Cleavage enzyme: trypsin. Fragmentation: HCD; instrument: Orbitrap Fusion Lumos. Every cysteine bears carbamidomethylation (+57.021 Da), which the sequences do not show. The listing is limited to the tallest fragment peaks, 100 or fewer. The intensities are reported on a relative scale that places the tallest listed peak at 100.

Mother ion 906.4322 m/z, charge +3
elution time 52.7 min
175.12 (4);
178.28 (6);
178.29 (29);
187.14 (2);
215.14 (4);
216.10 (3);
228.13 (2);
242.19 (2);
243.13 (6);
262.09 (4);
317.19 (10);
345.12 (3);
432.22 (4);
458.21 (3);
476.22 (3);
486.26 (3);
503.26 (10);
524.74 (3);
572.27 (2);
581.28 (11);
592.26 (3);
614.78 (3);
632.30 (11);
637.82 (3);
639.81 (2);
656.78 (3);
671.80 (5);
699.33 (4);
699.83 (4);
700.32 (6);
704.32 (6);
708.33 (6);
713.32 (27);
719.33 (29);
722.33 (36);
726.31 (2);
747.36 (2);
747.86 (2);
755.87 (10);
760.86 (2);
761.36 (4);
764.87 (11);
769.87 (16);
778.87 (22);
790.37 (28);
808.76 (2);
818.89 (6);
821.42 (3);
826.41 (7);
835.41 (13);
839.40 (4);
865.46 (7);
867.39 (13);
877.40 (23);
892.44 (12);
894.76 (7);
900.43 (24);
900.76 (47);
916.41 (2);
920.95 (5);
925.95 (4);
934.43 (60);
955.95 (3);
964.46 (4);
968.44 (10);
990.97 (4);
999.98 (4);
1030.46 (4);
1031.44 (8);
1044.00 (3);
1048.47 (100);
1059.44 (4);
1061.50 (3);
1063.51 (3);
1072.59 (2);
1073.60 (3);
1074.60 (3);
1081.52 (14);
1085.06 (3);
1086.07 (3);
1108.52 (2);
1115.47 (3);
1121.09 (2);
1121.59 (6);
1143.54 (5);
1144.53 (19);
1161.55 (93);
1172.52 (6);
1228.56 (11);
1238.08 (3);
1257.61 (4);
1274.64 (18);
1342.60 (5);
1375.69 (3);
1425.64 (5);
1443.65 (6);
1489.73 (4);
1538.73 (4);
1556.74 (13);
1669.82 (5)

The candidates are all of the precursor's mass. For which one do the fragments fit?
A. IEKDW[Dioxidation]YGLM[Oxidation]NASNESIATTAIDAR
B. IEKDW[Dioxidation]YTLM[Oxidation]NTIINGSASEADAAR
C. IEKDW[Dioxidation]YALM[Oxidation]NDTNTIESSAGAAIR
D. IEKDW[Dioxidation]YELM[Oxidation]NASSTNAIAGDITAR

B, peptide IEKDW[Dioxidation]YTLM[Oxidation]NTIINGSASEADAAR. Number of matched b and y ions: 7 for A, 41 for B, 8 for C and 7 for D.

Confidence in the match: 90%
Ions assigned:
175.12	y1
215.14	a2
216.10	int. NT
228.13	int. IN
243.13	b2
262.09	int. M[Oxidation]N
317.19	y3
432.22	y4
476.22	int. TLM[Oxidation]N
486.26	b4
503.26	y5
524.74	y11++
572.27	y12-H2O++
581.28	y12++
614.78	b9++
632.30	y6
637.82	y13++
671.80	b10++
704.32	b5
713.32	b11-H2O++
719.33	y7
722.33	b11++
769.87	b12-H2O++
778.87	b12++
790.37	y8
818.89	y16++
826.41	b13-H2O++
835.41	b13++
839.40	a6
867.39	b6
877.40	y9
892.44	b14++
900.43	prec-H2O+++
900.76	prec-NH3+++
916.41	y10-H2O
920.95	b15++
925.95	y18++
934.43	y10
955.95	b16-NH3++
964.46	b16++
968.44	b7
990.97	b17-H2O++
999.98	b17++
1030.46	y11-H2O
1031.44	y11-NH3
1048.47	y11
1063.51	b8-H2O
1081.52	b8
1143.54	b20++
1144.53	y12-NH3
1161.55	y12
1228.56	b9
1238.08	y22++
1257.61	y13-NH3
1274.64	y13
1342.60	b10
1375.69	y14
1425.64	b11-H2O
1443.65	b11
1489.73	y15
1538.73	b12-H2O
1556.74	b12
1669.82	b13